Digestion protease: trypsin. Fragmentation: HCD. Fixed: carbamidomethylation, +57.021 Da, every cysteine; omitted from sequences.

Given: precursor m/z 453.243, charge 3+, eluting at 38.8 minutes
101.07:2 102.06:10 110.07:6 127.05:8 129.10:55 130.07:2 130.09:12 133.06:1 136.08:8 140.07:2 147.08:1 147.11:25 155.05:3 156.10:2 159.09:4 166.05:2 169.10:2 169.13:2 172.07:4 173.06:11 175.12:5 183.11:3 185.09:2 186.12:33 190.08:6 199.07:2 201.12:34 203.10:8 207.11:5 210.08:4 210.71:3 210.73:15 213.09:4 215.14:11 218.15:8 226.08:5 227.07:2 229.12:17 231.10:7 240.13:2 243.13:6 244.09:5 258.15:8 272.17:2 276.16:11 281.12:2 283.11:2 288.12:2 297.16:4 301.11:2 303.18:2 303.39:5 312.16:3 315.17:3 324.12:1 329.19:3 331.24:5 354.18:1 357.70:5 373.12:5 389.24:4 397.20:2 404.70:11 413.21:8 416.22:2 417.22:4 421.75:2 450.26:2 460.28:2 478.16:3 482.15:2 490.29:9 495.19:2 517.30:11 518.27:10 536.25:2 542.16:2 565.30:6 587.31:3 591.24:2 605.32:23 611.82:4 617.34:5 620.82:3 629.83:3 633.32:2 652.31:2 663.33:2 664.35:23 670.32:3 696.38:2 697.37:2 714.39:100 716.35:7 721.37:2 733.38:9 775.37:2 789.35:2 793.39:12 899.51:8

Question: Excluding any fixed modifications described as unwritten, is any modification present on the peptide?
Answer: No reportable modification.

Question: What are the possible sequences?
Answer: VETEGKPVTNQR, 0.99

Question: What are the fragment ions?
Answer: 101.07 immonium Q; 102.06 immonium E; 175.12 y1; 201.12 a2; 229.12 b2; 288.12 int(TEG); 297.16 int(EGK-H2O); 303.18 y2; 312.16 b3-H2O; 315.17 int(EGK); 357.70 y6 2+; 416.22 int(TEGK); 417.22 y3; 421.75 y7 2+; 450.26 y8 2+; 518.27 y4; 565.30 y10 2+; 617.34 y5; 620.82 y11-H2O 2+; 629.83 y11 2+; 696.38 y6-H2O; 697.37 y6-NH3; 714.39 y6; 899.51 y8

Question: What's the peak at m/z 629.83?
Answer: The peak at m/z 629.83 is assigned to y11 2+, which represents the last 11 residues (ETEGKPVTNQR), charge 2+.

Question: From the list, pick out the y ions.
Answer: y1, y2, y3, y4, y5, y6, y7, y8, y10 and y11.